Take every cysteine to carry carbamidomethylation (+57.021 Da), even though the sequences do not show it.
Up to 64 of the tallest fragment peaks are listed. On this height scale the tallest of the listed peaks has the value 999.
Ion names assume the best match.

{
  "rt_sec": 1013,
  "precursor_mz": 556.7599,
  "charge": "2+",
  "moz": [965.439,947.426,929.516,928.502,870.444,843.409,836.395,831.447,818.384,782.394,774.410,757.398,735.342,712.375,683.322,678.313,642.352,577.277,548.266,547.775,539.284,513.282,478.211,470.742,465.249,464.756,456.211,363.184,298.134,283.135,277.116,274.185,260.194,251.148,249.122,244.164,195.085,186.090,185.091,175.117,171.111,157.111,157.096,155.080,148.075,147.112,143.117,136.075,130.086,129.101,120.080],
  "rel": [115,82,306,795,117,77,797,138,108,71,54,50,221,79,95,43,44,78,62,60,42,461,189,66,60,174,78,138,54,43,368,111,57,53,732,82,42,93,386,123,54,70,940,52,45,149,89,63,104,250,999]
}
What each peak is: y_1 +K (147.112) | y_3 +TD (363.184) | y_4 +D (478.211) | y_5 +V (577.277) | y_7 +GT (735.342) | y_8 +T (836.395) | y_9 +E (965.439) | b_2 +FE (277.116) | y_1-H2O (129.101) | y_1-NH3 (130.086) | y_8-H2O (818.384) | y_9-H2O (947.426) | a_2 (249.122) | immonium F (120.080)
Candidates:
#1 FETGTVDTDK (prob. 99%)
Mods: none
Calculated mass: 1111.5033 Da
Intensity explained: 45%
Bonds covered: 7 of 9
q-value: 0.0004
Observed mass: 1111.505 Da
Residues whose order the peaks leave open: G4-T5, T8-D9

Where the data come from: The proteins were cleaved with trypsin. Mass spectrometer: Orbitrap Exploris 480. Fragmentation method: HCD.